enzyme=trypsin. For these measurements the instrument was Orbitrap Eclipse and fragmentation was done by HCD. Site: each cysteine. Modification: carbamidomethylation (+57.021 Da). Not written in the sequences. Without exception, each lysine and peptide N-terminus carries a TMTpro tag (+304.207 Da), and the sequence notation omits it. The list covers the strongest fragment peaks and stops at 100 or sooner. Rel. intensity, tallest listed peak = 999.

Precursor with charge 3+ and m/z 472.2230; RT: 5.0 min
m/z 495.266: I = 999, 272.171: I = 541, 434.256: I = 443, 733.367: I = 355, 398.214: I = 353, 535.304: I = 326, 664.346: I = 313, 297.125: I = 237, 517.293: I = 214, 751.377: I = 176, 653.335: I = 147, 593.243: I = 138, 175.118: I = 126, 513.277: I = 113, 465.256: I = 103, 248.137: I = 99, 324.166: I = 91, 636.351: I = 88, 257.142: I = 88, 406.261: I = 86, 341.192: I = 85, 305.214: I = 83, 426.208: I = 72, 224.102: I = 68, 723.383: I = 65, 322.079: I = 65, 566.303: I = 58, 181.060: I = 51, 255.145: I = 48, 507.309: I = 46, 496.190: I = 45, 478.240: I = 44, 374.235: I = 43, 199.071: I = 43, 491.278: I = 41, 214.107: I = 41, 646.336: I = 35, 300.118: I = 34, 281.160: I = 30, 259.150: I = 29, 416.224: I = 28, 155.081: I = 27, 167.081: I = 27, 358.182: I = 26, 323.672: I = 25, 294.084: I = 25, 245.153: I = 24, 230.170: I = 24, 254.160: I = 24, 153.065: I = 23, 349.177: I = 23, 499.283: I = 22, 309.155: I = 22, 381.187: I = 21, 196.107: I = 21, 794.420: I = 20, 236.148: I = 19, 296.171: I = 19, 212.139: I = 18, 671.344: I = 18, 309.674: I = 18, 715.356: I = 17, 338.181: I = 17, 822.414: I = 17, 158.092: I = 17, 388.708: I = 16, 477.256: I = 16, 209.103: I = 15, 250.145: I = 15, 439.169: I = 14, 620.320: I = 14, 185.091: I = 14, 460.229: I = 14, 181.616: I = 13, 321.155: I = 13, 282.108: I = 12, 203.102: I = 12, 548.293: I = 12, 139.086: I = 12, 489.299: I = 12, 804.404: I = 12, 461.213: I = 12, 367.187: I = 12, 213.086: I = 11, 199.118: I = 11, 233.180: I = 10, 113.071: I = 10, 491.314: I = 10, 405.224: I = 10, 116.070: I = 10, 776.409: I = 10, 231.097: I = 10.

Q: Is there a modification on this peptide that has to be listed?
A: Yes. Modification entry: phosphorylation on S8.

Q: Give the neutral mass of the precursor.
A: 1413.647 Da, calculated as (m/z − 1.00728) × 3.

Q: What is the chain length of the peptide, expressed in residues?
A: Peptide length = 10 residues.

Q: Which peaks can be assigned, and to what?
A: y1 +R = 175.12, y2 +P = 272.17, y3 +S(+79.97) = 439.17, y4 +G = 496.19, y5 +P = 593.24, y5++ = 297.13, b1 +E = 434.26, b2 +T = 535.30, b3 +E = 664.35, b4 +S = 751.38, b5 +A = 822.41, y1-NH3 = 158.09, y2-H2O = 254.16, y2-NH3 = 255.15, y3-H3PO4 = 341.19, y4-H3PO4 = 398.21, y5-H3PO4 = 495.27, y5-H3PO4++ = 248.14, y6-H3PO4 = 566.30, y7-H3PO4 = 653.34, b2-H2O = 517.29, b3-H2O = 646.34, b4-H2O = 733.37, b5-H2O = 804.40, a1 = 406.26, a2 = 507.31, a3 = 636.35, a4 = 723.38, a5 = 794.42, internal PG = 155.08, internal TE-CO = 203.10, internal TE-H2O = 213.09, internal TE = 231.10, internal PGS(+79.97) = 322.08, whole tag = 305.21

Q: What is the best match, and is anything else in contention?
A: ETESAPGS(+79.97)PR (0.99)